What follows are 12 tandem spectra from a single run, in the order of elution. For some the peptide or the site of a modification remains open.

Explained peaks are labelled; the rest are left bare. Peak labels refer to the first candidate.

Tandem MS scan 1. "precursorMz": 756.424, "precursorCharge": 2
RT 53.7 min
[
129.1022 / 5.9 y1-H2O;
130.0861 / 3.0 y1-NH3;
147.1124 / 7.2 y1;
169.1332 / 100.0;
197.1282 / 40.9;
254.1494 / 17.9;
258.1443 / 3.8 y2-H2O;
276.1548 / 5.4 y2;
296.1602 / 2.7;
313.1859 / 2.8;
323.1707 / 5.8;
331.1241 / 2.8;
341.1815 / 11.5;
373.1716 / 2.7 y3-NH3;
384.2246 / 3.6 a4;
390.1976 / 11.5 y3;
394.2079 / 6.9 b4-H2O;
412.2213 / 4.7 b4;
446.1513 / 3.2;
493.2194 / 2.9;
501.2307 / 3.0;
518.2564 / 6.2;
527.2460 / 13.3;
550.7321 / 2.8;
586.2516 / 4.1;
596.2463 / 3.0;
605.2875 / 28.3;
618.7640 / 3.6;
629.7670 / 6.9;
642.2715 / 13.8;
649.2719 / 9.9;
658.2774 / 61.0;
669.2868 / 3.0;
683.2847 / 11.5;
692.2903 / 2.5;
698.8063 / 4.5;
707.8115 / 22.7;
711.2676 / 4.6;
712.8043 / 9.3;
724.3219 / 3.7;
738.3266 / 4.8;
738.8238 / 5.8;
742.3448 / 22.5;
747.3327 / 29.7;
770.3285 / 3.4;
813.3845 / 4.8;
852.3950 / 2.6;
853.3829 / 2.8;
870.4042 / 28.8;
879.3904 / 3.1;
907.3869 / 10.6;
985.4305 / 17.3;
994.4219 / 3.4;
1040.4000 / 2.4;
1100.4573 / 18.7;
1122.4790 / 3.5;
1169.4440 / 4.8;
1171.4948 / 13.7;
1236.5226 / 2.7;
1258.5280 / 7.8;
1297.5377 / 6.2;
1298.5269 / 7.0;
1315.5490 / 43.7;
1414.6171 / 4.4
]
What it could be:
* KGEPGLLISQVNEK	0.80
* another sequence or form	0.20
Precursor neutral mass: 1510.833 Da

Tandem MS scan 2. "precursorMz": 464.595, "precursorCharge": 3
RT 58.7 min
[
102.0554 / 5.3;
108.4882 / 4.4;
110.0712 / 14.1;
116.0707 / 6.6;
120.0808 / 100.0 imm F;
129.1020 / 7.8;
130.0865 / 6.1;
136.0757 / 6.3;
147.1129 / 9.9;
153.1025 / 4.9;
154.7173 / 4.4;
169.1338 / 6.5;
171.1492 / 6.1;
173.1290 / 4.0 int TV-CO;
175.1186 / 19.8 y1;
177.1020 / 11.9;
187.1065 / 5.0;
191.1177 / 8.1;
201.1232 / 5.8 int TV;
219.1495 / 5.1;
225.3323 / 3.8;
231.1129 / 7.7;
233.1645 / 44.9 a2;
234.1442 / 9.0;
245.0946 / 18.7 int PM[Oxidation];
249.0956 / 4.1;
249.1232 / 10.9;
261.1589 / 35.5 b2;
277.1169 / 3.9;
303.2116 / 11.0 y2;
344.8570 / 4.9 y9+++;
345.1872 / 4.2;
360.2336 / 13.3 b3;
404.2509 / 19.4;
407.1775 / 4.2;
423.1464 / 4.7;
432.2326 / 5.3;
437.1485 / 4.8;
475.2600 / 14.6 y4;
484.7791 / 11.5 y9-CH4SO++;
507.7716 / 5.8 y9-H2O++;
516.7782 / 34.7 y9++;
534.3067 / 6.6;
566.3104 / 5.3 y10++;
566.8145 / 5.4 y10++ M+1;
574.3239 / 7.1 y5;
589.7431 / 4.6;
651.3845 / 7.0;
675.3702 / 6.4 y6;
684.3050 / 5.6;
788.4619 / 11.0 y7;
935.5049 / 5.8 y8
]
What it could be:
* FIVPM[Oxidation]LTVDGKR	0.99
Matched intensity: 63%
Precursor neutral mass: 1390.763 Da

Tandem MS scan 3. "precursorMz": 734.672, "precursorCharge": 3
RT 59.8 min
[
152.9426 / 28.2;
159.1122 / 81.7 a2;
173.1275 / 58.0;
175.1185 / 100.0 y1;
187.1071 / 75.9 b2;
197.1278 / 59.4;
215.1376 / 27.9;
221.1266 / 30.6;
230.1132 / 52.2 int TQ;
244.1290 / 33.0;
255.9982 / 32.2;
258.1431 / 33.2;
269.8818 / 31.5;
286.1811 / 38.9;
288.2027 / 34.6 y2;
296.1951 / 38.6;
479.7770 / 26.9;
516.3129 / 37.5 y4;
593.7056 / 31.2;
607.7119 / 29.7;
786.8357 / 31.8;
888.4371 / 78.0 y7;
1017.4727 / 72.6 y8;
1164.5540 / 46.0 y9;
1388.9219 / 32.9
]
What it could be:
* SVTQM[Oxidation]VMGSTFEDEQEVIR	0.50
* SVTQMVM[Oxidation]GSTFEDEQEVIR	0.40
Precursor neutral mass: 2200.994 Da

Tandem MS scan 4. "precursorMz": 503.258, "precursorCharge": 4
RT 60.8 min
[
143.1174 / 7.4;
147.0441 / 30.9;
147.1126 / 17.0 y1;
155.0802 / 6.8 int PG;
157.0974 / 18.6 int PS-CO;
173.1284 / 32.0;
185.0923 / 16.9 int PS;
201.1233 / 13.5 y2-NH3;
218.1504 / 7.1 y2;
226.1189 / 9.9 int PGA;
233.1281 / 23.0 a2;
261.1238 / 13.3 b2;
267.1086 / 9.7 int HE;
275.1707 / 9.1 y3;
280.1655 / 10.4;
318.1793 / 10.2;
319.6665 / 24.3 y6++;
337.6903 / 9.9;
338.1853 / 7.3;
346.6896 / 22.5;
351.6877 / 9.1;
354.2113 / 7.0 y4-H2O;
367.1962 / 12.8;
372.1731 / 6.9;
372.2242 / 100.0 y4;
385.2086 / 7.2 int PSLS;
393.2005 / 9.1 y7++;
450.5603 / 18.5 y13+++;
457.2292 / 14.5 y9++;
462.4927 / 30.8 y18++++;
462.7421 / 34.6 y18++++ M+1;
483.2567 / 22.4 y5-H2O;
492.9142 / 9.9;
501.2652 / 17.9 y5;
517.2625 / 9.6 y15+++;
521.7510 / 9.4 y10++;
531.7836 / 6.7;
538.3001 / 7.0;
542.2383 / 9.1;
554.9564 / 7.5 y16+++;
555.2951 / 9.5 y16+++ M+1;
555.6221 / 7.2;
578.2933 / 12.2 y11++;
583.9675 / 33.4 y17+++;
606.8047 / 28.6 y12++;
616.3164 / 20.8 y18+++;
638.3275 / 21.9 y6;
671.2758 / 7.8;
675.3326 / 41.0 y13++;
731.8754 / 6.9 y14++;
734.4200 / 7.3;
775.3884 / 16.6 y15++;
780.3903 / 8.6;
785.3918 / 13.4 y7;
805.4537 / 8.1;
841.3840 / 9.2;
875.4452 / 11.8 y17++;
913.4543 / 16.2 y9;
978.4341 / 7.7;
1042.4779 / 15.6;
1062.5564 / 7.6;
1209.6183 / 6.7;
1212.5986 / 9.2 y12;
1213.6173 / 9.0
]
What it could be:
* YPSLSIHGIEGAFHEPGAK	0.99
Matched intensity: 71%
Precursor neutral mass: 2009.003 Da

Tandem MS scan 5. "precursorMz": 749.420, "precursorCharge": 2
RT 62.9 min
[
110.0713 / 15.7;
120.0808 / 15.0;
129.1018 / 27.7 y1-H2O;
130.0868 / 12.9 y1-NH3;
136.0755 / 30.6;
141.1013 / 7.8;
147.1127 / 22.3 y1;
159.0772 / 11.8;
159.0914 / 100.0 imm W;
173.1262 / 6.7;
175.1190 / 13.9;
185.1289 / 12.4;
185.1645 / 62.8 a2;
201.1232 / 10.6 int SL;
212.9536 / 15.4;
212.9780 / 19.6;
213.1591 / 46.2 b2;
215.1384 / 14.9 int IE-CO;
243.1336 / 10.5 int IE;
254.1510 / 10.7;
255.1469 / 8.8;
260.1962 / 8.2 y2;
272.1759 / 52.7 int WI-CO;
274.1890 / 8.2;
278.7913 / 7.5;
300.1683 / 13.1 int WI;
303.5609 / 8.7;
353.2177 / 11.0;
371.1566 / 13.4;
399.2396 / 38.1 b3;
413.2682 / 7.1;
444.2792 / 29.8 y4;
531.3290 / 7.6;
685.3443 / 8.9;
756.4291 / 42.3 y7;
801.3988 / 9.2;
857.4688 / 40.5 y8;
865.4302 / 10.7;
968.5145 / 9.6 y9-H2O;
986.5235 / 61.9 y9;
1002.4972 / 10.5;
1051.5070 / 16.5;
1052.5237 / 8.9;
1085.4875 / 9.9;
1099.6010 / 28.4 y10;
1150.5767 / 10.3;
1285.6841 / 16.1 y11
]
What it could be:
* LVWIETPTNPSLK	0.99
Matched intensity: 67%
Precursor neutral mass: 1496.825 Da

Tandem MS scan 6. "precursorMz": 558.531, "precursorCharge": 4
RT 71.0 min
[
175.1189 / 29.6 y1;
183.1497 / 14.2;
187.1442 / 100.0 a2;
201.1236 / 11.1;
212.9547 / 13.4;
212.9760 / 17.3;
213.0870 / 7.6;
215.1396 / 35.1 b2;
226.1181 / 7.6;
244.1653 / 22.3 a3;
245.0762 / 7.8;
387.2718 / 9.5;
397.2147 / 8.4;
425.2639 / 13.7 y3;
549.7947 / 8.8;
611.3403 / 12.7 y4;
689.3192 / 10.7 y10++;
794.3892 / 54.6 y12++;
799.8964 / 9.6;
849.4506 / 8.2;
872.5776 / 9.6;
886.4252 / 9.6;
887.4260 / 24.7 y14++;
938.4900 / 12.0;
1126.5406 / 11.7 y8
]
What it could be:
* TLGSVGEPINHEAWEWLHR	0.90
Matched intensity: 67%
Precursor neutral mass: 2230.095 Da

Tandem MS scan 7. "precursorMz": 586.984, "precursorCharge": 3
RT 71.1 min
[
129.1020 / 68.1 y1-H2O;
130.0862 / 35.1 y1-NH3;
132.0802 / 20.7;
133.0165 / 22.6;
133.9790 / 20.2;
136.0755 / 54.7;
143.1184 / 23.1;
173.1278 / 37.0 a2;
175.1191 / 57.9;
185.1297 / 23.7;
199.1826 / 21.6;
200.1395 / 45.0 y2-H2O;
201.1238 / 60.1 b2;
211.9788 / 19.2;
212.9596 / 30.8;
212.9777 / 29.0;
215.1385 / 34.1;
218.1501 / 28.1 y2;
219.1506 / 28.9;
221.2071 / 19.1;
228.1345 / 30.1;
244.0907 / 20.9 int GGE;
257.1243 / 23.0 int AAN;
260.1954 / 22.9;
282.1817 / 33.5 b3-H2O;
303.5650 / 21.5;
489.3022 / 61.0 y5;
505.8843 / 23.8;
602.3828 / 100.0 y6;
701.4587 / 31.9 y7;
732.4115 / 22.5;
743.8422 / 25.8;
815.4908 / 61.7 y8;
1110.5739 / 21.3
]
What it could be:
* ISVMGGEQAANVLATVAK	0.90
Matched intensity: 51%
Precursor neutral mass: 1757.930 Da

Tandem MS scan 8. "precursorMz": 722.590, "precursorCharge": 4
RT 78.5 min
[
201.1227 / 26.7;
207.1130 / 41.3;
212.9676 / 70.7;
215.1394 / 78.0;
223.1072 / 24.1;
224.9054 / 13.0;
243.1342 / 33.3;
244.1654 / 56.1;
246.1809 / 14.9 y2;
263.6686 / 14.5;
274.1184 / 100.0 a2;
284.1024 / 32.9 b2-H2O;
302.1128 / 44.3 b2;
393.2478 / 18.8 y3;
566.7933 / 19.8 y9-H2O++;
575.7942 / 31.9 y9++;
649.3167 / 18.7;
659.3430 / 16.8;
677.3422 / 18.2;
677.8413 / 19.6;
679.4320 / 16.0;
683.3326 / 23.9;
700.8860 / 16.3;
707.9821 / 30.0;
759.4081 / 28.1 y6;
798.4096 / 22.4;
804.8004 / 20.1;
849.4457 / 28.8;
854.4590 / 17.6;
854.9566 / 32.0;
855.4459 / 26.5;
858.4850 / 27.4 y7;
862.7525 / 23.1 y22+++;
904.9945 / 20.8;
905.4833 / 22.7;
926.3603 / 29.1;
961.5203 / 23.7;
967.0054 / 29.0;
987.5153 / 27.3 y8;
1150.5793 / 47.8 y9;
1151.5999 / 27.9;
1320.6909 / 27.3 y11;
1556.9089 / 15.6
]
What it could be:
* DWTDYDEKAQESVGIYEVTHQFVK	0.90
Matched intensity: 35%
Precursor neutral mass: 2886.331 Da

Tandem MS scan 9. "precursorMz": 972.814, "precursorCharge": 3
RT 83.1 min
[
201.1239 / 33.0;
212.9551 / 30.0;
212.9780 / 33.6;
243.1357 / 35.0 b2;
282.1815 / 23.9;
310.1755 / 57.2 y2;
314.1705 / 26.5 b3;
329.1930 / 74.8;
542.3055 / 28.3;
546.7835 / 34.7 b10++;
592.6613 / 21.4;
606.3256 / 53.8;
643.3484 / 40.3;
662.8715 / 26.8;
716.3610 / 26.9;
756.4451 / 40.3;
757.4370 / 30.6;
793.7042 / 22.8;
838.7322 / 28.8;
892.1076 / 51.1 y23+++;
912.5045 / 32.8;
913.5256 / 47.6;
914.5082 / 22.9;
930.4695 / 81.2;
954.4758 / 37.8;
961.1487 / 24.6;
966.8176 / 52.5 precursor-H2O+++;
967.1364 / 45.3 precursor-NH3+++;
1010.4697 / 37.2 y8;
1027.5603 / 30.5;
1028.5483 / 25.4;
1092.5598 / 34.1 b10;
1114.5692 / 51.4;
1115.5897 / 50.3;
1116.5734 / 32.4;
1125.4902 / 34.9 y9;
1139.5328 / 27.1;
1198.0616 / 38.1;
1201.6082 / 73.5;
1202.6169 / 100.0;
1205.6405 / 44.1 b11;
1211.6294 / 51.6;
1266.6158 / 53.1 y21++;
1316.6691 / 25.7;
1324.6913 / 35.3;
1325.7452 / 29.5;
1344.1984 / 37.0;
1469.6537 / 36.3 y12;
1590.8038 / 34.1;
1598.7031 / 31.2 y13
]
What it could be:
* LEAAHTDLLQLLESEKDLEEAEEYK	0.90
Matched intensity: 29%
Precursor neutral mass: 2915.420 Da

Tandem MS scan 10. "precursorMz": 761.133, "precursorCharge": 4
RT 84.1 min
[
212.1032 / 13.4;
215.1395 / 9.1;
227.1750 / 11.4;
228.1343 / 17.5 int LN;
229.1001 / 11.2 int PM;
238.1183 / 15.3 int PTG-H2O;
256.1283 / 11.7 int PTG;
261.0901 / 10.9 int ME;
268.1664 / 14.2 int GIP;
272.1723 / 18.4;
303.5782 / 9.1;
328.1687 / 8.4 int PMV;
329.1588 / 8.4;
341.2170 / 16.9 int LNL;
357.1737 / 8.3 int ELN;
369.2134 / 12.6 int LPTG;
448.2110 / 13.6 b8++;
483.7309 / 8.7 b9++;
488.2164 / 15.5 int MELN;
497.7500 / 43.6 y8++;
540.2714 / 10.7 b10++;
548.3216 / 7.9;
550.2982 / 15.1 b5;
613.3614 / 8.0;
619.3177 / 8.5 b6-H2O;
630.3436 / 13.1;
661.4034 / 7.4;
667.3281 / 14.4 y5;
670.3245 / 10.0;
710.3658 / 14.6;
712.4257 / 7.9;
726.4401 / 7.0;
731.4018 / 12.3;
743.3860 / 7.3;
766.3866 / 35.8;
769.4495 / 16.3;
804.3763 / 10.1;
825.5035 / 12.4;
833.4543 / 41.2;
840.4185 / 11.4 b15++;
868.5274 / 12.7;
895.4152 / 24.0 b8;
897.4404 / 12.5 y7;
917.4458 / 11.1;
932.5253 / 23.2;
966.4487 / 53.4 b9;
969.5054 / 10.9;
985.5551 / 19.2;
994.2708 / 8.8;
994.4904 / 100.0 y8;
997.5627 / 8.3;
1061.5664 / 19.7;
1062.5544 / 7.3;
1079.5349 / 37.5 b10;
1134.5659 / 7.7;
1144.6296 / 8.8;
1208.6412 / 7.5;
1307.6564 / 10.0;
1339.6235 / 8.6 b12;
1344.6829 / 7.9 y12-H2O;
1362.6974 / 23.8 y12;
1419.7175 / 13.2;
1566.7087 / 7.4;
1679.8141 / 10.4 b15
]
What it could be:
* HLEGLSEEAIMELNLPTGIPMVYELDK	0.90
Matched intensity: 54%
Precursor neutral mass: 3040.503 Da

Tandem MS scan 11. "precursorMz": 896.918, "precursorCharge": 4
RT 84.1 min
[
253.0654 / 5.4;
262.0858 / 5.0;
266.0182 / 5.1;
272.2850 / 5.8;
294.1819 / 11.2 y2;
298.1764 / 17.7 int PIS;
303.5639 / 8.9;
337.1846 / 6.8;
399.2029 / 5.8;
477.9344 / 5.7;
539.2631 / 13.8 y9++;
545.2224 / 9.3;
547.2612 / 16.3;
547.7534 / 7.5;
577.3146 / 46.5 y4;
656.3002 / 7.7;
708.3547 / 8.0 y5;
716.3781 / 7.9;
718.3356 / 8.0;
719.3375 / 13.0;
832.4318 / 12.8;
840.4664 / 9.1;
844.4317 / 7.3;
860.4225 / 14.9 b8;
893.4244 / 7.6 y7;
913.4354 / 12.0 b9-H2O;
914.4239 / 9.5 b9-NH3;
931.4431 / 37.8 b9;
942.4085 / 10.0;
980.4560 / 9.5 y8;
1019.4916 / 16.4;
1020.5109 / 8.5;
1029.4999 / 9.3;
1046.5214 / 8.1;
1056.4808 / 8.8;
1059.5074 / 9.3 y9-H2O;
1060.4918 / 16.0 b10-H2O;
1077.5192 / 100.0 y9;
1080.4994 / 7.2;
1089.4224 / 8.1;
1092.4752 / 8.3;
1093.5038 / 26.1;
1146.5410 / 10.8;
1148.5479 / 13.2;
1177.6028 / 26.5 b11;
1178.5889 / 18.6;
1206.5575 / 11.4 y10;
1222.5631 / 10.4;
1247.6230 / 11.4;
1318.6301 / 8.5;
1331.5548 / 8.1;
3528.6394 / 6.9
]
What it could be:
* IGYNPDTVAFVPISGWNGDDM[Oxidation]LEPSANMPWFK	0.90
Matched intensity: 50%
Precursor neutral mass: 3583.643 Da

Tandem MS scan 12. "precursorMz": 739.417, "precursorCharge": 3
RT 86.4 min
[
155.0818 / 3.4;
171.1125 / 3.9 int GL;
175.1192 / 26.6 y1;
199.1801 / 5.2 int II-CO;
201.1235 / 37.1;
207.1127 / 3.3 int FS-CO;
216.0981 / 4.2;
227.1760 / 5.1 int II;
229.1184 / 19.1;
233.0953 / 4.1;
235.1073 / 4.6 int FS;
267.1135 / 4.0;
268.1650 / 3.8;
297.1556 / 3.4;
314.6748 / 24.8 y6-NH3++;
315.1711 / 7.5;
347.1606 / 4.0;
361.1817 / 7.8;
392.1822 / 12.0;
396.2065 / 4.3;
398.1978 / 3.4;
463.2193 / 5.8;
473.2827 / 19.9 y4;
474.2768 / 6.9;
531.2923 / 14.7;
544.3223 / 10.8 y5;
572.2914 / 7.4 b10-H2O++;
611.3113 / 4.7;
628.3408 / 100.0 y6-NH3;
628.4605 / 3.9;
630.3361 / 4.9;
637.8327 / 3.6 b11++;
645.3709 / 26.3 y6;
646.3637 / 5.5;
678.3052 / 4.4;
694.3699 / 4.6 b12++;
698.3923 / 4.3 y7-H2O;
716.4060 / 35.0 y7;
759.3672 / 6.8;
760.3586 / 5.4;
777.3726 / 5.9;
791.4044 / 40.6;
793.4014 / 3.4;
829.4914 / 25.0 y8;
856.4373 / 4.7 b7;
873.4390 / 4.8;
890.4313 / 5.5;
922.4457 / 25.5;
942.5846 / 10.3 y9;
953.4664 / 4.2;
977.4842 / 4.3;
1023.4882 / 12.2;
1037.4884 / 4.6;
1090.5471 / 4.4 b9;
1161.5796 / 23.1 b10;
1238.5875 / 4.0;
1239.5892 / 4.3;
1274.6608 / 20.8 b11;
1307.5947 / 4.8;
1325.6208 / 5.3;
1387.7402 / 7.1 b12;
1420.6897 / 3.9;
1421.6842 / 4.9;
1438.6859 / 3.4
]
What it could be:
* KLDELQEFSAIILATAGLQR	0.99
Matched intensity: 54%
Precursor neutral mass: 2215.229 Da
Further peaks fit a co-eluting peptide: DLYANTVLSGGTTMYPGIADR, charge 3, m/z 739.03; its peaks: b2 229.1184, y3 361.1817, b3 392.1822, b4 463.2193, y5 531.2923, b6 678.3052, y7 791.4044, y8 922.4457, y9 1023.4882, y12 1238.5875, y13 1325.6208

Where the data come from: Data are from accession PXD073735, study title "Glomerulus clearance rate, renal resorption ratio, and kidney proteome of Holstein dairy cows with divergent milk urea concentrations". The sample comes from Bos taurus. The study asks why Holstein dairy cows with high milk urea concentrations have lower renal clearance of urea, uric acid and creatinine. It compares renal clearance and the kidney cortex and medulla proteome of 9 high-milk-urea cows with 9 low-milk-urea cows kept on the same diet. Conditions of this sample: strain: German Holstein; material: kidney cortex and medulla; medium: total mixed ration, 15% crude protein. The proteins had been digested by trypsin. The instrument in this experiment was Q Exactive HF.